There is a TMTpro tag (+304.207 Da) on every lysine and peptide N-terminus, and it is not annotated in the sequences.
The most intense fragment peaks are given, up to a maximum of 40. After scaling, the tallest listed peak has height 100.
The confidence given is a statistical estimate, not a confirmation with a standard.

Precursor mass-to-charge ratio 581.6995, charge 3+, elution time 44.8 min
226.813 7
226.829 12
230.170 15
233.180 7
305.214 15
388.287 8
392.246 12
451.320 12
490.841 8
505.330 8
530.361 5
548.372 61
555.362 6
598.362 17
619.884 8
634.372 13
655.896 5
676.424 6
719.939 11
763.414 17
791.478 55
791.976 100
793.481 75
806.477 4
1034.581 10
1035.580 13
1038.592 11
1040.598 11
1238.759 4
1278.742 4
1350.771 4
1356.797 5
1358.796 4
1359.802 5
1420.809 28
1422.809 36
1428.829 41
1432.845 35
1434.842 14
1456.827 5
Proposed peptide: SIEEKPK
Estimated confidence: uncertain
Lower-ranked matches: SLEEKPK [uncertain]
Identified fragments for the leading candidate:
m/z 305.21: tag ion
m/z 392.25: b1
m/z 451.32: y1
m/z 490.84: y3²⁺
m/z 505.33: b2
m/z 530.36: y2-H2O
m/z 548.37: y2
m/z 555.36: y4²⁺
m/z 598.36: b5²⁺
m/z 619.88: y5²⁺
m/z 634.37: b3
m/z 676.42: y6²⁺
m/z 763.41: b4
m/z 1238.76: y5

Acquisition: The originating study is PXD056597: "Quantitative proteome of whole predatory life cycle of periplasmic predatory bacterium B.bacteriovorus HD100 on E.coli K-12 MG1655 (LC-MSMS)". Species sampled: Bdellovibrio bacteriovorus HD100. The sample: strain: HD100 and K-12 MG1655; material: cell pellet; genotype: wild type; medium: Ca/HEPES buffer. Proteolysis: trypsin. Which instrument? Orbitrap Fusion Lumos.